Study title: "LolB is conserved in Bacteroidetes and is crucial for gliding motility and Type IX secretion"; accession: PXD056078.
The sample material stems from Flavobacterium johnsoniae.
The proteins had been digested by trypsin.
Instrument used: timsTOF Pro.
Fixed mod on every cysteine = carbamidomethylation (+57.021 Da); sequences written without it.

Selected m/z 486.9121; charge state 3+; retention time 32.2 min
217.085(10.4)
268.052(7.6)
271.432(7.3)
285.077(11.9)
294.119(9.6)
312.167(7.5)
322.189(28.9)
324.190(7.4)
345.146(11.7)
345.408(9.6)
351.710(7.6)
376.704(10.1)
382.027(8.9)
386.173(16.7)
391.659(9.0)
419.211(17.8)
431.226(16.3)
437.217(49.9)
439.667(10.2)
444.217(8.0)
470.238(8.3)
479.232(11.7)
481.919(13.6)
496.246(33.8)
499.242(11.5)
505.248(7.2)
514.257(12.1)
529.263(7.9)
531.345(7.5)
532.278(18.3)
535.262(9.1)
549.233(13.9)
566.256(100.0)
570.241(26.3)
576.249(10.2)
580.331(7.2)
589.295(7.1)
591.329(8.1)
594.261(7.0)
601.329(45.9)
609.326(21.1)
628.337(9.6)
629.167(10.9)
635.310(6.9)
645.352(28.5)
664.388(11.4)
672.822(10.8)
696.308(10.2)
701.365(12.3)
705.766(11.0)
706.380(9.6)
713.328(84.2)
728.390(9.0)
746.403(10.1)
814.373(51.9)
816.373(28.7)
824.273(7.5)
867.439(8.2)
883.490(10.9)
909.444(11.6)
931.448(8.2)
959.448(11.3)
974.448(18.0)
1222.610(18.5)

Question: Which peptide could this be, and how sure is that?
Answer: KSNTTLTFEDFR
Reliability: secure, 99%

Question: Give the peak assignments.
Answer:
- y4, 566.256
- y5, 713.328
- y6, 814.373
- y3, 437.217
- y2, 322.189
- b6, 645.352
- b5, 532.278
- y3-H2O, 419.211
- b4, 431.226
- y4-NH3, 549.233
- b5-H2O, 514.257
- y7-H2O, 909.444
- y5-NH3, 696.308
- b7, 746.403
- b6-NH3, 628.337
- b7-H2O, 728.390
- y11+++, 444.217
- b3-H2O, 312.167